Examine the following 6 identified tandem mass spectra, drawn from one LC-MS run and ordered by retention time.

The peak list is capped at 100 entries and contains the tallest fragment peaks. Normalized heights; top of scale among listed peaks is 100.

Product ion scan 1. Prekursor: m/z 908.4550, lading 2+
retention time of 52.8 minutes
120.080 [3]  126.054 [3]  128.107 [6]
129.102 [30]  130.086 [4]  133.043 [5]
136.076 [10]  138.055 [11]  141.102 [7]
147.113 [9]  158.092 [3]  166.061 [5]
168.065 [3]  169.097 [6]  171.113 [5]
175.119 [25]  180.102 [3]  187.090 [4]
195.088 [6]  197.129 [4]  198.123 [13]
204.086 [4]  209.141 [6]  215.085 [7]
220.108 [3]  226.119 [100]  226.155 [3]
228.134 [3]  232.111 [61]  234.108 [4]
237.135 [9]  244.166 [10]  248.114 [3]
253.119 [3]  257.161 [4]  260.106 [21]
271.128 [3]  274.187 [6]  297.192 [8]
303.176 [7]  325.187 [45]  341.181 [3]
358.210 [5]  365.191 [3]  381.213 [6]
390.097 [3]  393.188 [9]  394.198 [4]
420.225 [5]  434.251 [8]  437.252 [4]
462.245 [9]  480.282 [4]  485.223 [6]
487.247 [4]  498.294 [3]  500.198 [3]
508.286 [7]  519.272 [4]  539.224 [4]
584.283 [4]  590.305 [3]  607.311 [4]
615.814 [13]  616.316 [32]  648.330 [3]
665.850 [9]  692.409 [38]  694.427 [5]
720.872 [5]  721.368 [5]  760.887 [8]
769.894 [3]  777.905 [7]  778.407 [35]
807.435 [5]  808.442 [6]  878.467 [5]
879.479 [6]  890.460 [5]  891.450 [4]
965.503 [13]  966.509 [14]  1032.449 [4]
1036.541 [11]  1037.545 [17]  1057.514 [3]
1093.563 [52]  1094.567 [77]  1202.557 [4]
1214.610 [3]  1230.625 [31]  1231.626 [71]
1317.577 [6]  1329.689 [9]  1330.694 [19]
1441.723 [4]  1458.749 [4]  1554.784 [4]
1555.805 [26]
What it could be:
1. C(cam)VPQVHGASADAIAYVR isolated at M+2 [firm]
Fragment assignments:
* 133.043 = a1
* 136.076 = imm(Y)
* 158.092 = y1-17
* 175.119 = y1
* 232.111 = a2
* 257.161 = y2-17
* 260.106 = b2
* 274.187 = y2
* 325.187 = int(VPQ)
* 365.191 = int(QVH)
* 420.225 = y3-17
* 437.252 = y3
* 462.245 = int(PQVH)
* 485.223 = b4
* 508.286 = y4
* 584.283 = b5
* 590.305 = int(PQVHGA)
* 615.814 = y12(2+)
* 616.316 = y12(2+) iso1
* 692.409 = y6
* 720.872 = y14-17(2+)
* 721.368 = y14-17(2+) iso1
* 777.905 = y15(2+)
* 778.407 = y15(2+) iso1
* 807.435 = y7
* 808.442 = y7 iso1
* 878.467 = y8
* 879.479 = y8 iso1
* 965.503 = y9
* 966.509 = y9 iso1
* 1036.541 = y10
* 1037.545 = y10 iso1
* 1093.563 = y11
* 1094.567 = y11 iso1
* 1230.625 = y12
* 1231.626 = y12 iso1
* 1329.689 = y13
* 1330.694 = y13 iso1
* 1554.784 = y15

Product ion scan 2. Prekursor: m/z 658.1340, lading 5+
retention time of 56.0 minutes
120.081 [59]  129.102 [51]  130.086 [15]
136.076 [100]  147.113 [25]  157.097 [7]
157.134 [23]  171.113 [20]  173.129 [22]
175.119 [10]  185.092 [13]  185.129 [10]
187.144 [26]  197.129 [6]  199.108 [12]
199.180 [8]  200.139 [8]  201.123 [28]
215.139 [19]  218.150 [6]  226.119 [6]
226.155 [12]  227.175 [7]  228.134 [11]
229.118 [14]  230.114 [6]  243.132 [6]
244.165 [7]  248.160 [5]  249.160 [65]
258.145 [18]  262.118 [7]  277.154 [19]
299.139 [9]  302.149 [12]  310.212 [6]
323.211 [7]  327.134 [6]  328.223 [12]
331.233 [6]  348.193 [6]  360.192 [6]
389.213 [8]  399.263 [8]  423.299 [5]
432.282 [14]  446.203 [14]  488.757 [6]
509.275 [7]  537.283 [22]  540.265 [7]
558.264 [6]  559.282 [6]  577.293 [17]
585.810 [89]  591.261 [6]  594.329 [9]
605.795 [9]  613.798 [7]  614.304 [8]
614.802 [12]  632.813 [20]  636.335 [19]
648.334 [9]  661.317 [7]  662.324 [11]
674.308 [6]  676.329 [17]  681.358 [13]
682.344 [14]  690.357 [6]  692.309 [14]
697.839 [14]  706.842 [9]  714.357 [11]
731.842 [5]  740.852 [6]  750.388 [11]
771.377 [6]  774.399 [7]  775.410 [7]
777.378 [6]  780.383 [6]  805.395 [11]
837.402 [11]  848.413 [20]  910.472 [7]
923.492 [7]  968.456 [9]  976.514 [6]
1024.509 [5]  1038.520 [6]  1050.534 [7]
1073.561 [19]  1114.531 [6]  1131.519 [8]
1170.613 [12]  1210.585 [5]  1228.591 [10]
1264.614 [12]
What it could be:
1. YIN(deam)GHKPSTQTPSFNLDITPPKAEASTNQK isolated at M+1 [good]
Fragment assignments:
* 120.081 = imm(F)
* 129.102 = y1-18
* 130.086 = y1-17
* 136.076 = imm(Y)
* 147.113 = y1
* 157.097 = int(PS-28)
* 171.113 = int(TP-28)
* 185.092 = int(PS)
* 187.144 = int(IT-28)
* 197.129 = int(IT-18)
* 199.108 = int(TP)
* 200.139 = int(KA)
* 201.123 = int(IN(deam)-28)
* 215.139 = int(IT)
* 226.155 = int(KP)
* 228.134 = int(NL)
* 229.118 = int(IN(deam))
* 230.114 = int(TQ)
* 249.160 = a2
* 258.145 = y2-17
* 262.118 = int(FN)
* 277.154 = b2
* 323.211 = int(PPK)
* 389.213 = y3
* 446.203 = int(PSFN)
* 488.757 = y9(2+)
* 537.283 = y10(2+)
* 559.282 = y5-18
* 577.293 = y5
* 585.810 = y11(2+)
* 594.329 = int(PPKAEA)
* 605.795 = b11-18(2+)
* 614.802 = b11(2+)
* 636.335 = y12(2+)
* 648.334 = y6
* 697.839 = b13-18(2+)
* 706.842 = b13(2+)
* 714.357 = b6
* 750.388 = y14(2+)
* 771.377 = b14-18(2+)
* 777.378 = y7
* 780.383 = b14(2+)
* 837.402 = b15(2+)
* 848.413 = y8
* 976.514 = y9
* 1073.561 = y10
* 1170.613 = y11
* 1210.585 = b11-18
* 1228.591 = b11

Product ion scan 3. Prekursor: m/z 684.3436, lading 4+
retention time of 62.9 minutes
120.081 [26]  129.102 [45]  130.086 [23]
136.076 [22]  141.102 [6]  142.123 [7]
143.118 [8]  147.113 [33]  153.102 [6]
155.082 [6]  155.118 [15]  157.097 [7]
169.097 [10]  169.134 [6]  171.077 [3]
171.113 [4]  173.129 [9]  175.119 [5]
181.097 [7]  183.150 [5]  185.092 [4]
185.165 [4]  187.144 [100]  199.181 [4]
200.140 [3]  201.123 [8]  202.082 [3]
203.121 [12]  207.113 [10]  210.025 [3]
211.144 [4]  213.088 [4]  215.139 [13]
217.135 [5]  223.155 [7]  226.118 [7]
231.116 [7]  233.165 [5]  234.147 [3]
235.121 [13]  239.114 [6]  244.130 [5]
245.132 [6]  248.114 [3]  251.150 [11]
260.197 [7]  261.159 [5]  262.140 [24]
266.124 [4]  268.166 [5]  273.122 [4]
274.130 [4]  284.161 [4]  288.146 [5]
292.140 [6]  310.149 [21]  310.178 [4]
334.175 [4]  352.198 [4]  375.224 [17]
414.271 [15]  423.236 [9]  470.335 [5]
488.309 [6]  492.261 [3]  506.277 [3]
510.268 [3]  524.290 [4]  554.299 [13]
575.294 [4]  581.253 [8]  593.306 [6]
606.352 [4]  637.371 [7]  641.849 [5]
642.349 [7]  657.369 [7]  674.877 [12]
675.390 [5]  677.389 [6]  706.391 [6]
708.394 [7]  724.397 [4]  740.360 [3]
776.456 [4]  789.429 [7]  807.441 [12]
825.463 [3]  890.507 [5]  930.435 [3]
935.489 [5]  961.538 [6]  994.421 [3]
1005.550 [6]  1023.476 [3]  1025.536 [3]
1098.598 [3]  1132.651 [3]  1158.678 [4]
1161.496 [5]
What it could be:
1. TIATHLSTLSNDSTEHAM(ox)VGYILDK isolated at M+1 [good]
Fragment assignments:
* 129.102 = y1-18
* 130.086 = y1-17
* 136.076 = imm(Y)
* 147.113 = y1
* 187.144 = a2
* 215.139 = b2
* 244.130 = y2-18
* 262.140 = y2
* 268.166 = b3-18
* 292.140 = int(ATH-18)
* 310.149 = int(ATH)
* 334.175 = int(GYI)
* 352.198 = int(THL)
* 375.224 = y3
* 423.236 = int(IATH)
* 488.309 = y4
* 506.277 = b5-18
* 637.371 = b6
* 706.391 = b7-18
* 708.394 = y6
* 724.397 = b7
* 740.360 = y13(2+)
* 807.441 = b8-18
* 961.538 = y9-64
* 1025.536 = y9
* 1098.598 = y10-64

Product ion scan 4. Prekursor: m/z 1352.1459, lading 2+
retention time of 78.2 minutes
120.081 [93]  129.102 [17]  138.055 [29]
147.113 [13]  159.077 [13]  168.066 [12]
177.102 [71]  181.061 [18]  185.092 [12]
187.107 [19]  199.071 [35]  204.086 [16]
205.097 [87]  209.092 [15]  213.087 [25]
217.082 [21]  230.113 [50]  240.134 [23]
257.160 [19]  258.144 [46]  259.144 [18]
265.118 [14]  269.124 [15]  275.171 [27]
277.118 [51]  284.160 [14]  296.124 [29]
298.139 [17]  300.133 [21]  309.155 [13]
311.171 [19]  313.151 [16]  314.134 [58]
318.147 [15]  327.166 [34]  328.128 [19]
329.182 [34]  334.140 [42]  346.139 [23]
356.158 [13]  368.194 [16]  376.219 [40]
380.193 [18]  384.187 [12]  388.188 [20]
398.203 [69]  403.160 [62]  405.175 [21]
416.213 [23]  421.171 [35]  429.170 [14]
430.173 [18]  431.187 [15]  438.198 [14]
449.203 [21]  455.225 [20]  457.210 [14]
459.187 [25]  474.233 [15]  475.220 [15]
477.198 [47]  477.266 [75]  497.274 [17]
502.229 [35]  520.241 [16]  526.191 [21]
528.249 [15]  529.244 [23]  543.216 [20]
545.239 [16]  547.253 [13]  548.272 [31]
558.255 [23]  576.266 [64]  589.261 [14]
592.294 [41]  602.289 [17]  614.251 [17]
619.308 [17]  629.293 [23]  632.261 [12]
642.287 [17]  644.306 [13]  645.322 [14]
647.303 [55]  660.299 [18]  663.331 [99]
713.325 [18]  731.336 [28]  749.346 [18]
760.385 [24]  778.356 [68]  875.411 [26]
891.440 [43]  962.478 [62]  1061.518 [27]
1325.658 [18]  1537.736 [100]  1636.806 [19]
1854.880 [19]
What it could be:
1. GFESVSAAVSMVPDTYVALDADTTQK isolated at M+1 [firm]
Fragment assignments:
* 120.081 = imm(F)
* 129.102 = y1-18
* 147.113 = y1
* 159.077 = int(SA)
* 177.102 = a2
* 185.092 = int(PD-28)
* 187.107 = int(SV)
* 199.071 = int(ES-18)
* 205.097 = b2
* 213.087 = int(PD)
* 217.082 = int(ES)
* 230.113 = int(TQ)
* 257.160 = y2-18
* 258.144 = y2-17
* 265.118 = int(TY)
* 275.171 = y2
* 277.118 = int(FE)
* 296.124 = int(PDT-18)
* 314.134 = int(PDT)
* 318.147 = int(VSM)
* 329.182 = int(VSAA)
* 334.140 = b3
* 376.219 = y3
* 403.160 = b4-18
* 421.171 = b4
* 477.198 = int(PDTY)
* 477.266 = y4
* 502.229 = b5-18
* 520.241 = b5
* 576.266 = int(PDTYV)
* 589.261 = b6-18
* 592.294 = y5
* 645.322 = y6-18
* 647.303 = int(PDTYVA)
* 660.299 = b7-18
* 663.331 = y6
* 731.336 = b8-18
* 749.346 = b8
* 778.356 = y7
* 891.440 = y8
* 962.478 = y9
* 1325.658 = y12
* 1537.736 = y14
* 1636.806 = y15
* 1854.880 = y17

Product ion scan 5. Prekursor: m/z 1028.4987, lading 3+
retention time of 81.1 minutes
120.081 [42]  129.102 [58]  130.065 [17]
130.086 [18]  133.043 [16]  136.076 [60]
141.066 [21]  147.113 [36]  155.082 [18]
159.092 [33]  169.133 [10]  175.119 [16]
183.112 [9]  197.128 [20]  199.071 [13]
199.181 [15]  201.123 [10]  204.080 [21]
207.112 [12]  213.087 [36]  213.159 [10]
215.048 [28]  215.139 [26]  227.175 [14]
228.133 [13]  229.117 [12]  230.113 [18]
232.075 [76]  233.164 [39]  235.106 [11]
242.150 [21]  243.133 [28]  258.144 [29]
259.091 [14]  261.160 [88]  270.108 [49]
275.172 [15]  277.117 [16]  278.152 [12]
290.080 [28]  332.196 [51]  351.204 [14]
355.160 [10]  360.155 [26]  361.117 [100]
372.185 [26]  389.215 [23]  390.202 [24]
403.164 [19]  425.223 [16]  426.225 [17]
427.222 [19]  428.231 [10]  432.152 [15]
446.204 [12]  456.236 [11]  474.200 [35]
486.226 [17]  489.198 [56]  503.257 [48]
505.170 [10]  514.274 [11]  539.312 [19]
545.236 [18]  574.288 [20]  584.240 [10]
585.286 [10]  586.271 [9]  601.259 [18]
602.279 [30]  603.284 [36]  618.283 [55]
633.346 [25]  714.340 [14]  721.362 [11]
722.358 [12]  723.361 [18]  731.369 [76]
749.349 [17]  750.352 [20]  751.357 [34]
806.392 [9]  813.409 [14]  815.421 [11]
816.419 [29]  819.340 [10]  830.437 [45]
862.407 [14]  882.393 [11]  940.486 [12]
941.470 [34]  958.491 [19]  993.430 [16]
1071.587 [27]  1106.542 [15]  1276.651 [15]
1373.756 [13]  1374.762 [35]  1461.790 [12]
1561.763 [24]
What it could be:
1. AC(cam)EIAYTQC(cam)DKWLEELLQVLDNNQK isolated at M+2 [firm]
Fragment assignments:
* 129.102 = y1-18
* 130.086 = y1-17
* 133.043 = imm(C(cam))
* 136.076 = imm(Y)
* 147.113 = y1
* 159.092 = imm(W)
* 204.080 = a2
* 232.075 = b2
* 258.144 = y2-17
* 275.172 = y2
* 361.117 = b3
* 372.185 = y3-17
* 389.215 = y3
* 403.164 = int(C(cam)EI)
* 446.204 = a4
* 474.200 = b4
* 486.226 = y4-17
* 503.257 = y4
* 505.170 = int(TQC(cam)D)
* 545.236 = b5
* 601.259 = y5-17
* 618.283 = y5
* 714.340 = y6-17
* 731.369 = y6
* 813.409 = y7-17
* 830.437 = y7
* 940.486 = y8-18
* 941.470 = y8-17
* 958.491 = y8
* 1071.587 = y9

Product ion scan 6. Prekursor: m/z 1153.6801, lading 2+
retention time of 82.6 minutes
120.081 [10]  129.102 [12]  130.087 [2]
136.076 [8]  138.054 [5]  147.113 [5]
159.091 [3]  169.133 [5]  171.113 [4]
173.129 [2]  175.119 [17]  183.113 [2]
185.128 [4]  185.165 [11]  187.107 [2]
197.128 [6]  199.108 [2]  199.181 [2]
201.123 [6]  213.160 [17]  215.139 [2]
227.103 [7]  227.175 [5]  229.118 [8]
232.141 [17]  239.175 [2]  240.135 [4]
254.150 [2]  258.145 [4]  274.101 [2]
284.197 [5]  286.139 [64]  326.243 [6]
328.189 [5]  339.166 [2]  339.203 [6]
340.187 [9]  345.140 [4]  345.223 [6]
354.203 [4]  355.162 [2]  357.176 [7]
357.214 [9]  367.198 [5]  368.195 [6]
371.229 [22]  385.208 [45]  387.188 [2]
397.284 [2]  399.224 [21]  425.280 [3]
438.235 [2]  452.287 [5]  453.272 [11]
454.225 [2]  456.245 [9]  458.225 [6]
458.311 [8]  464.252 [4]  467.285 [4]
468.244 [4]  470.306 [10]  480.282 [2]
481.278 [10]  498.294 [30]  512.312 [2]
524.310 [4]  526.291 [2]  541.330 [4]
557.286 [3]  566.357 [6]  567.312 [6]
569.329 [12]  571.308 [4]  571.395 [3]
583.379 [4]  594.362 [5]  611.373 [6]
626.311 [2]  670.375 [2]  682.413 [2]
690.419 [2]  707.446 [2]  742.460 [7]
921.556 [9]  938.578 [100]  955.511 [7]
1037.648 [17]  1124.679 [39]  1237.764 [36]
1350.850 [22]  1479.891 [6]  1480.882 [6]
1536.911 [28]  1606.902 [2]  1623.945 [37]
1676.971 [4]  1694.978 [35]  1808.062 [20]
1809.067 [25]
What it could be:
1. IGDLVIASGEILSVPVGNILLGR isolated at M+1 [firm]
Fragment assignments:
* 169.133 = int(VP-28)
* 171.113 = b2
* 173.129 = int(LS-28)
* 175.119 = y1
* 183.113 = int(LS-18)
* 185.128 = int(IA)
* 185.165 = int(LV-28)
* 187.107 = int(SV)
* 197.128 = int(VP)
* 199.181 = int(IL-28)
* 201.123 = int(LS)
* 213.160 = int(LV)
* 227.175 = int(IL)
* 229.118 = int(DL)
* 232.141 = y2
* 254.150 = int(PVG)
* 258.145 = a3
* 274.101 = int(SGE)
* 284.197 = int(VIA)
* 286.139 = b3
* 326.243 = int(LVI)
* 328.189 = int(DLV)
* 345.140 = int(ASGE)
* 345.223 = y3
* 368.195 = int(PVGN)
* 371.229 = a4
* 385.208 = int(GDLV)
* 387.188 = int(SGEI)
* 397.284 = int(LVIA)
* 399.224 = b4
* 458.311 = y4
* 480.282 = b5-18
* 481.278 = int(PVGNI)
* 498.294 = b5
* 571.395 = y5
* 583.379 = a6
* 594.362 = int(PVGNIL)
* 611.373 = b6
* 682.413 = b7
* 742.460 = y7
* 921.556 = y9-17
* 938.578 = y9
* 955.511 = b10
* 1037.648 = y10
* 1124.679 = y11
* 1237.764 = y12
* 1350.850 = y13
* 1479.891 = y14
* 1536.911 = y15
* 1623.945 = y16
* 1676.971 = y17-18
* 1694.978 = y17
* 1808.062 = y18
* 1809.067 = y18 iso1

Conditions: Sampled organism(s): Treponema denticola ATCC 35405. Label-free proteomics of Treponema denticola outer membrane vesicles and cellular fractions to localise outer membrane proteins and lipoproteins. Whole cell samples are compared with other fractions across replicates. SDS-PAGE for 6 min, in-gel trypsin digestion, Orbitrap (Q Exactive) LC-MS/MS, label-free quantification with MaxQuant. Recorded for this sample: strain: ATCC 35405. The protein sample was treated with trypsin for digestion. Data were collected on Q Exactive.